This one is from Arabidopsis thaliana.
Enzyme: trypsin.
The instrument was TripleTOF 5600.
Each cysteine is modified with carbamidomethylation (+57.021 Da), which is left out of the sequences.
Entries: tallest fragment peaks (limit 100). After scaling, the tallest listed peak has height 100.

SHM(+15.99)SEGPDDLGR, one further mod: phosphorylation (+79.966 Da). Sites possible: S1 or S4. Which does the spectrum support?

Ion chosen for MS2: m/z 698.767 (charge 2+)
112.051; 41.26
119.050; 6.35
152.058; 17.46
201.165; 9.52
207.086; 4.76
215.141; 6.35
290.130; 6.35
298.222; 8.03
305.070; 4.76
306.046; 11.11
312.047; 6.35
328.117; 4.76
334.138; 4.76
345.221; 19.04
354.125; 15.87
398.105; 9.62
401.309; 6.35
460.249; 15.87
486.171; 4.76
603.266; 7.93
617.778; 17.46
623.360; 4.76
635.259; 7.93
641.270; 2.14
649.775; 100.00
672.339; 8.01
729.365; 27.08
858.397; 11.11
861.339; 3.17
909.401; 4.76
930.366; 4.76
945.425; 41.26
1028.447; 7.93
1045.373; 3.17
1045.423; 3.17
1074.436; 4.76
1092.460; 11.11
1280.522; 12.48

Agreement with b2 at 305.070, y9 at 945.425 and y10 at 1092.460 is found for S1 but not for S4. site: S1 | peptide: S(+79.97)HM(+15.99)SEGPDDLGR.

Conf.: 99%
Annotation: b2-H3PO4 at 207.086; b2 at 305.070; y3 at 345.221; b3-H3PO4 at 354.125; y4 at 460.249; precursor-H3PO4²⁺ at 649.775; y6 at 672.339; y7 at 729.365; y8 at 858.397; y9 at 945.425; y10-H2O at 1074.436; y10 at 1092.460